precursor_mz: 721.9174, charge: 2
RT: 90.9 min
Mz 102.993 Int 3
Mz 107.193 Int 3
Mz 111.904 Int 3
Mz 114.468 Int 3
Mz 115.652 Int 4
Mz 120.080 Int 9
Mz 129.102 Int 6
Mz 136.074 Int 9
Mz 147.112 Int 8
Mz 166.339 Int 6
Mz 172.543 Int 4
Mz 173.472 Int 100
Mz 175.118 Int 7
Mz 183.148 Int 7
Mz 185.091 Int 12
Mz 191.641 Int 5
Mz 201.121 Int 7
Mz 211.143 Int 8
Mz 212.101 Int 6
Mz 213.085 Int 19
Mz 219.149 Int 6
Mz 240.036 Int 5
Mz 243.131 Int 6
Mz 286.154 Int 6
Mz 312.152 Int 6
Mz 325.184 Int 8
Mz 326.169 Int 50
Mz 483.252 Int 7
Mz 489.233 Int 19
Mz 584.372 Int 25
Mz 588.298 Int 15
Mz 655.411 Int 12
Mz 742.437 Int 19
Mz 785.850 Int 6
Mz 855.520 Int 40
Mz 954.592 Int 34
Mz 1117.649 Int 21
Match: DPLYVLSAPNILK, confident, 99%
Mods: none; Error: +1.5 ppm; Intensity explained: 63%; Bond coverage: 8 of 12; Peptide ends: one end was not made by the enzyme
Fragment annotation: 129.102 y1-H2O; 136.074 Y immonium; 147.112 y1; 183.148 internal PL-CO; 185.091 a2; 201.121 internal LS; 211.143 internal PL; 212.101 internal PN; 213.085 b2; 325.184 internal PNI; 326.169 b3; 489.233 b4; 584.372 y5; 588.298 b5; 655.411 y6; 742.437 y7; 855.520 y8; 954.592 y9; 1117.649 y10

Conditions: The origin of the sample is Labeo rohita. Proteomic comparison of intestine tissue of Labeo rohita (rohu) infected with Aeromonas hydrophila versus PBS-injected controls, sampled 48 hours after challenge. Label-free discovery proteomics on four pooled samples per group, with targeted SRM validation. Sample details: material: intestine tissue; treatment: vehicle (PBS injection); time: 48 hours post infection. The digest was prepared with trypsin. Acquisition details: instrument Orbitrap Fusion, fragmentation HCD.